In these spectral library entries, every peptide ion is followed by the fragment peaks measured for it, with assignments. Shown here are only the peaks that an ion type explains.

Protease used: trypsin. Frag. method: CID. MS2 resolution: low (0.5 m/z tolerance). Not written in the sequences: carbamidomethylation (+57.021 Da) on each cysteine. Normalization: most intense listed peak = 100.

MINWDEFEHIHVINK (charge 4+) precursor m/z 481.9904
217.16|12 a2
245.20|6 b2
495.50|7 y8²⁺
523.07|10 y12³⁺
549.76|17 b13-H2O³⁺
561.23|100 y13³⁺
569.04|27 y9²⁺
598.90|39 y14³⁺
610.41|2 y5
633.57|18 y10²⁺
660.37|2 b5
691.08|49 y11²⁺
784.18|17 y12²⁺
789.23|12 b6
790.06|5 b6+i
841.19|5 y13²⁺
Probability: 0.99

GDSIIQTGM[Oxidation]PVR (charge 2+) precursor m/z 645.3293
242.13|5 b3-H2O
260.13|4 b3
345.31|5 a4
355.22|17 b4-H2O
371.31|44 y3
372.32|5 y3+i
373.23|15 b4
450.41|8 y8-H2O²⁺
458.23|13 a5
468.23|14 b5-H2O
486.27|21 b5
506.82|5 y9-H2O²⁺
518.28|15 y4
676.33|69 y6
677.34|10 y6+i
697.28|16 b7-H2O
715.32|14 b7
716.44|5 b7+i
772.39|6 b8
786.36|21 y7-H2O
804.40|100 y7
805.41|22 y7+i
899.53|13 y8-H2O
901.41|15 b9-H2O
917.49|65 y8
918.56|14 y8+i
919.44|21 b9
1097.53|5 b11-H2O
1115.51|18 b11
1116.63|6 b11+i
Probability: 0.99

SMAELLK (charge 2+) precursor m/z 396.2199
147.13|1 y1
191.08|15 a2
219.10|12 b2
502.28|6 y4
573.37|100 y5
574.35|11 y5+i
617.38|3 a6
645.34|2 b6
704.42|2 y6
Probability: 0.99

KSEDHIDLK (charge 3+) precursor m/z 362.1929
129.16|26 y1-H2O
147.12|9 y1
370.93|4 y6²⁺
375.25|5 y3
413.41|100 b7²⁺
460.14|3 b4
478.96|37 y8²⁺
488.35|6 y4
489.38|2 y4+i
597.35|2 b5
Probability: 0.99